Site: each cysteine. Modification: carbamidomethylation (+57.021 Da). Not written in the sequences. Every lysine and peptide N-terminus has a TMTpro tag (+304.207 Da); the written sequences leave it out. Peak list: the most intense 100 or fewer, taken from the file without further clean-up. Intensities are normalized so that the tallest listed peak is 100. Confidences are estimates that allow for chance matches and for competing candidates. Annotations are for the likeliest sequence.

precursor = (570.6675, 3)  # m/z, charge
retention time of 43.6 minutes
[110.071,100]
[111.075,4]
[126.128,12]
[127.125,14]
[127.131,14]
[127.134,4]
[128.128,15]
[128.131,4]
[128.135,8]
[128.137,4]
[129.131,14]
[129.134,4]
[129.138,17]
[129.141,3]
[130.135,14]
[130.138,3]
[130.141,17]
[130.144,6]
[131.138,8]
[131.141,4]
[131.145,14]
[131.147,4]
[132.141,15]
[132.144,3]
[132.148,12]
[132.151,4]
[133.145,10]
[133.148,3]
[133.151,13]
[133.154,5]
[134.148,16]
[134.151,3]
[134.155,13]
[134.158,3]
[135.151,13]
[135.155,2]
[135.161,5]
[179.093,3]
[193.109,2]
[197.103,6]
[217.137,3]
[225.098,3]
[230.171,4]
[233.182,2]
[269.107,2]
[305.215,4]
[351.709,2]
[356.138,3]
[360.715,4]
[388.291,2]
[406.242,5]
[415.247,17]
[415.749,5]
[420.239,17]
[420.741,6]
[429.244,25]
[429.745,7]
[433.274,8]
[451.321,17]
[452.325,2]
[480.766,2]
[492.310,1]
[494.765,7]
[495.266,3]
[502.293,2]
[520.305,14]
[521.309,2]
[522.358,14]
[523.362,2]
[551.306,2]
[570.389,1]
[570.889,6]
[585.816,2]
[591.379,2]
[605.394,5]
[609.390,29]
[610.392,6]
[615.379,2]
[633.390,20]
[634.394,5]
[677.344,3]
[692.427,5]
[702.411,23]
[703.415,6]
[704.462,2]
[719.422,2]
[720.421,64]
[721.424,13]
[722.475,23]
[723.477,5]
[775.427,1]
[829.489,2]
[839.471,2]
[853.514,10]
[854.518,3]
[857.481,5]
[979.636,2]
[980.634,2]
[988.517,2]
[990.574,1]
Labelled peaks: y1 +K at 451.321; y2 +A at 522.358; y3 +S at 609.390; y4 +L at 722.475; y5 +M at 853.514; y6 +H at 990.574; b1 +Q at 433.274; b2 +S at 520.305; b3 +L at 633.390; b4 +S at 720.421; b5 +H at 857.481; b5++ at 429.244; b6 +M at 988.517; b6++ at 494.765; b7++ +L at 551.306; y3-H2O at 591.379; y4-H2O at 704.462; b2-H2O at 502.293; b3-H2O at 615.379; b4-H2O at 702.411; b5-H2O at 839.471; b5-H2O++ at 420.239; b8-H2O++ at 585.816; a2 at 492.310; a3 at 605.394; a4 at 692.427; a5 at 829.489; int SH-CO at 197.103; int SH at 225.098; int HM at 269.107; int SHM at 356.138; imm. H at 110.071; intact tag at 305.215; tag reporter at 126.128; tag reporter at 127.125; tag reporter at 127.131; tag reporter at 127.134; tag reporter at 128.128; tag reporter at 128.131; tag reporter at 128.135; tag reporter at 128.137; tag reporter at 129.131; tag reporter at 129.134; tag reporter at 129.138; tag reporter at 129.141; tag reporter at 130.135; tag reporter at 130.138; tag reporter at 130.141; tag reporter at 130.144; tag reporter at 131.138; tag reporter at 131.141; tag reporter at 131.145; tag reporter at 131.147; tag reporter at 132.141; tag reporter at 132.144; tag reporter at 132.148; tag reporter at 132.151; tag reporter at 133.145; tag reporter at 133.148; tag reporter at 133.151; tag reporter at 133.154; tag reporter at 134.148; tag reporter at 134.151; tag reporter at 134.155; tag reporter at 134.158; tag reporter at 135.151; tag reporter at 135.155; tag reporter at 135.161; imm. H isotope at 111.075; b5-H2O++ isotope at 420.741; b5++ isotope at 429.745; y1 isotope at 452.325; b6++ isotope at 495.266; b2 isotope at 521.309; y2 isotope at 523.362; y3 isotope at 610.392; b3 isotope at 634.394; b4-H2O isotope at 703.415; b4 isotope at 721.424; y4 isotope at 723.477; y5 isotope at 854.518
Match: QSLSHMLSAK
Est. probability: 0.99
Other candidates: none in contention
Elemental formula: C62[13C]14H130N16[15N]4O21S; Calculated mass: 1708.9791 Da; Precursor error: +0.9 ppm; Intensity explained: 92%; Bonds covered: 9 of 9; Source protein: Coatomer subunit beta (COPB1, P53618); Residues: 637-646; Protein's organism: Homo sapiens; Precursor neutral mass: 1708.981 Da

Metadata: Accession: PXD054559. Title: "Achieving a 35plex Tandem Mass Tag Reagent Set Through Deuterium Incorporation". The material is from Homo sapiens. The sample: material: cells. Digestion of the proteins employed trypsin. Fragmentation | HCD.